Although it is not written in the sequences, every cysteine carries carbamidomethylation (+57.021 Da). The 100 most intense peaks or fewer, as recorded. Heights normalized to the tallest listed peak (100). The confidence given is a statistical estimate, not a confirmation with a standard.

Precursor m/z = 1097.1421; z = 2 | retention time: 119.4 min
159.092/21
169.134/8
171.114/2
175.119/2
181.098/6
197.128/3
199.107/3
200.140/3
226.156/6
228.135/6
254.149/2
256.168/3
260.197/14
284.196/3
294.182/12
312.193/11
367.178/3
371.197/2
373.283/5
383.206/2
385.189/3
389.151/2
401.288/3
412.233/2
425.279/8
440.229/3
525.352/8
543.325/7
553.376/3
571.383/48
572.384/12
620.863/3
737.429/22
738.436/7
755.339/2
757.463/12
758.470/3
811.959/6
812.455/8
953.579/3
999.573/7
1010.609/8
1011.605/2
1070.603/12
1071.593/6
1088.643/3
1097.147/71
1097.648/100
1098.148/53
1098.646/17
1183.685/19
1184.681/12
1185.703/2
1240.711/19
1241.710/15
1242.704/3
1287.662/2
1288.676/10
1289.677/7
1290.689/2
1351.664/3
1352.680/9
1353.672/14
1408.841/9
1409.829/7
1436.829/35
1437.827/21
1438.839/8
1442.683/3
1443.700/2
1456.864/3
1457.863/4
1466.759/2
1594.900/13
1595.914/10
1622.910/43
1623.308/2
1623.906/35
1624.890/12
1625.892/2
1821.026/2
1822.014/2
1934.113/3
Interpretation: ALALRPDYVALGPVWPTILK
P(correct): 99%
Runners-up: nothing close
Modifications: none
Molecular formula: C106H169N25O25
Share of listed intensity explained: 84%
From protein: Thiamine-phosphate diphosphorylase (Pden_0038, A1AY11)
Protein positions: 109-128
Order not shown by the fragments: A1-A3, L4-R5, P6-D7, Y8-V9, P13-V14, P16-T17, L19-K20
Identified fragments:
ion	m/z
W immonium	159.092
int PV-CO	169.134
int VA	171.114
int PT-H2O	181.098
int PV	197.128
int PT	199.107
int GPV	254.149
b3	256.168
y2	260.197
int VAL	284.196
int PTI-H2O	294.182
int PTI	312.193
int WPT-H2O	367.178
y3	373.283
int PVW	383.206
int WPT	385.189
int PTIL	425.279
int GPVW	440.229
b5	525.352
y5-H2O	553.376
y5	571.383
y5 13C	572.384
b12²⁺	620.863
b7	737.429
b7 13C	738.436
y6	757.463
y6 13C	758.470
b15²⁺	811.959
b15²⁺ 13C	812.455
y8	953.579
b9	999.573
y9	1010.609
y9 13C	1011.605
b10	1070.603
prec-NH3²⁺	1088.643
prec²⁺	1097.147
prec²⁺ 13C	1097.648
prec²⁺ 13C2	1098.148
prec²⁺ 13C3	1098.646
b11	1183.685
b11 13C	1184.681
b12	1240.711
b12 13C	1241.710
b12 13C2	1242.704
a14	1408.841
b14	1436.829
b14 13C	1437.827
b14 13C2	1438.839
y13	1456.864
y13 13C	1457.863
b15	1622.910
b15 13C	1623.906
b17	1821.026
b17 13C	1822.014
b18	1934.113

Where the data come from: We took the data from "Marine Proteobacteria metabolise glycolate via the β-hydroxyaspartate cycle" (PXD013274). Organism(s): Paracoccus denitrificans PD1222. Sample details: strain: PD1222; material: cells; time: mid-exponential phase; extract: SDS lysate, tryptic peptides (SP3). Protease for the digest: trypsin. Run on Q Exactive.